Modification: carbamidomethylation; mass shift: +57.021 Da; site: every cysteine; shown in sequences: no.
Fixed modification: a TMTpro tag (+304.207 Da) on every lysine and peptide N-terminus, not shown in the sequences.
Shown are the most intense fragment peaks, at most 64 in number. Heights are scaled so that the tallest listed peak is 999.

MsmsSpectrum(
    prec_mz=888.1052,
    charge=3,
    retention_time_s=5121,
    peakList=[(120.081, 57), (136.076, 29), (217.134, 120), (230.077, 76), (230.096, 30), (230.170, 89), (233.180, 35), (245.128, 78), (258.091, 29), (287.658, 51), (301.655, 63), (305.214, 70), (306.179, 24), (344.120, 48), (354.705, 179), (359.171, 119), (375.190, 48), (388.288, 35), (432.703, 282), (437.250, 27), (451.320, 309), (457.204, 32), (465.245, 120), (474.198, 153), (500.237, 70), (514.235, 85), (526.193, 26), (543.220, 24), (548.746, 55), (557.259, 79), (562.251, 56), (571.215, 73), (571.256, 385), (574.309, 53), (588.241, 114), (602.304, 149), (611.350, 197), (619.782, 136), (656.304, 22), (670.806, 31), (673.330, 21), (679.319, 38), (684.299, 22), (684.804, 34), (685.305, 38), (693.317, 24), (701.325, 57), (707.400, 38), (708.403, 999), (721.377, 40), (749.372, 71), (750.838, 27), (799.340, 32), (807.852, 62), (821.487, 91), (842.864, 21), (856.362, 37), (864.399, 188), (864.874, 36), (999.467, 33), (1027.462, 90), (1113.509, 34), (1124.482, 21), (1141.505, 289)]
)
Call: CHFDYNPFNDNLIPCK
How sure: confident
Mass error: -1.0 ppm
Matched intensity: 87%
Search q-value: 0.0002
Protein match: Protein associated with LIN7 2, MAGUK p55 family member (Pals2, B5DFE0)
Species: Rattus norvegicus
Fragment annotation:
immonium F: 120.081
immonium Y: 136.076
internal PF-CO: 217.134
internal ND: 230.077
internal PC-CO: 230.096
internal PF: 245.128
internal PC: 258.091
b2^2: 301.655
cleaved tag: 305.214
y2^2: 306.179
internal NDN: 344.120
y3^2: 354.705
internal NPF: 359.171
b3^2: 375.190
b4^2: 432.703
a1: 437.250
y1: 451.320
internal NDNL: 457.204
b1: 465.245
internal PFND: 474.198
b5^2: 514.235
b6-H2O^2: 562.251
b6^2: 571.256
a2: 574.309
internal PFNDN: 588.241
b2: 602.304
y2: 611.350
b7^2: 619.782
b8-NH3^2: 684.804
b8-NH3^2 isotope: 685.305
b8^2: 693.317
internal PFNDNL: 701.325
y3: 708.403
a3: 721.377
b3: 749.372
b10-NH3^2: 799.340
b10^2: 807.852
y4: 821.487
b11-NH3^2: 856.362
b4: 864.399
b11^2: 864.874
a5: 999.467
b5: 1027.462
a6: 1113.509
b6-NH3: 1124.482
b6: 1141.505

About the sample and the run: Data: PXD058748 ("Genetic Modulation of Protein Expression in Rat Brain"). The sample was sourced from Rattus norvegicus. Digestion enzyme: trypsin. Which instrument and fragmentation? Orbitrap Fusion and HCD.